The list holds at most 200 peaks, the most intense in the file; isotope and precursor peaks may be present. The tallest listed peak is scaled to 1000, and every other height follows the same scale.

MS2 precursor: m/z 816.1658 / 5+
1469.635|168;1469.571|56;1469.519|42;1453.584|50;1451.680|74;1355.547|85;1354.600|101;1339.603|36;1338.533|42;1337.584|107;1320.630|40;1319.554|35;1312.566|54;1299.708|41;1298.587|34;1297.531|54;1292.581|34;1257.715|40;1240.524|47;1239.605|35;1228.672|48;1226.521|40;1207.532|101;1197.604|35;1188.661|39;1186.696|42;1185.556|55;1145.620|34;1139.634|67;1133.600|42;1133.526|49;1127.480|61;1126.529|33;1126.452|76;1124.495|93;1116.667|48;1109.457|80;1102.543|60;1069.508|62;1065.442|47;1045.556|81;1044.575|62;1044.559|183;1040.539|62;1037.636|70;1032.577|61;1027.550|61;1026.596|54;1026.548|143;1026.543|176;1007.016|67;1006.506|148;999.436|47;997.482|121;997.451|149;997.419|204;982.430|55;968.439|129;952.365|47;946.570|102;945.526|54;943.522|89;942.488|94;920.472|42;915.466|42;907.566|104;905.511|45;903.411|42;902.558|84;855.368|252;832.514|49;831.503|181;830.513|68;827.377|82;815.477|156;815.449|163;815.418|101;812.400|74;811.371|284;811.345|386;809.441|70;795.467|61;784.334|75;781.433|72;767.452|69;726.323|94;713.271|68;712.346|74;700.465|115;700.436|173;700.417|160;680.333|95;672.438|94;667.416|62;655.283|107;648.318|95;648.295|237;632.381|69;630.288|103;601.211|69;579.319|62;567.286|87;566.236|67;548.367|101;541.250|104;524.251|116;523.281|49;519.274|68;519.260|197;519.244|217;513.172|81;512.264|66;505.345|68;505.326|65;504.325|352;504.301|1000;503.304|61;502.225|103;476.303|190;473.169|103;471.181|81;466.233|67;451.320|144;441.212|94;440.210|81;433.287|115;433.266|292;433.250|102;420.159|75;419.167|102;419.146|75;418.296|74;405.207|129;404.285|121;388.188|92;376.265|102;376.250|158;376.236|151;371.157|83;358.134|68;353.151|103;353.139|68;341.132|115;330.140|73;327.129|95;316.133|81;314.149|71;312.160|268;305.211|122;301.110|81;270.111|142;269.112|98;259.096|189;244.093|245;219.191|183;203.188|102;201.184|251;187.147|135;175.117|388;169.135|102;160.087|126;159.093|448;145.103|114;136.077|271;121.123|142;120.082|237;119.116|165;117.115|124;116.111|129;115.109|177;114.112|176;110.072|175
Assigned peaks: {"175.117": "y1", "405.207": "y3", "519.260": "y4", "648.295": "y5", "811.345": "y6", "997.451": "y7", "1126.452": "y8", "1240.524": "y9", "1297.531": "y10", "1354.600": "y11", "1469.635": "y12", "1126.529": "y30+++", "376.250": "b1", "433.266": "b2", "504.301": "b3", "700.436": "b5", "943.522": "b7", "1044.559": "b8", "1228.672": "b10", "1299.708": "b11", "1006.506": "b17++", "388.188": "y3-NH3", "502.225": "y4-NH3", "630.288": "y5-H2O", "316.133": "y5-NH3++", "1109.457": "y8-NH3", "1337.584": "y11-NH3", "726.323": "y12-H2O++", "1451.680": "y26-H2O++", "1026.548": "b8-H2O", "1139.634": "b9-H2O", "997.482": "b17-H2O++", "1239.605": "b22-NH3++", "476.303": "a3", "672.438": "a5", "244.093": "internal DQ", "270.111": "internal PGD", "301.110": "internal GNE", "312.160": "internal PVD", "358.134": "internal GGNE", "371.157": "internal PGDT", "440.210": "internal PVDQ", "513.172": "internal DHME", "110.072": "imm(H)", "136.077": "imm(Y)", "159.093": "imm(W)", "305.211": "whole tag", "114.112": "reporter", "115.109": "reporter", "116.111": "reporter", "117.115": "reporter", "119.116": "reporter", "121.123": "reporter", "1007.016": "b17++ iso1", "1027.550": "b8-H2O iso1", "1045.556": "b8 iso1"}
Sequence: [+304.2054]-AGAPVDQTIAALSDHMEPGDTIIDGGNEWYENTER [90%]
Mods: an iTRAQ 8-plex tag on the N-terminus; Chemical formula: C167[13C]7H266N47[15N]O63S; Calculated monoisotopic mass: 4075.9012 Da; Share of listed intensity explained: 45%; Residues the ladder does not order: P4-V5, D6-Q7, I9-A10, L12-E17, P18-I23, T33-E34

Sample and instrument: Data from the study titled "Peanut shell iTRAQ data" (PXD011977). This sample is of Arachis hypogaea origin. The sample was digested using trypsin. Analysis was carried out on TripleTOF 5600.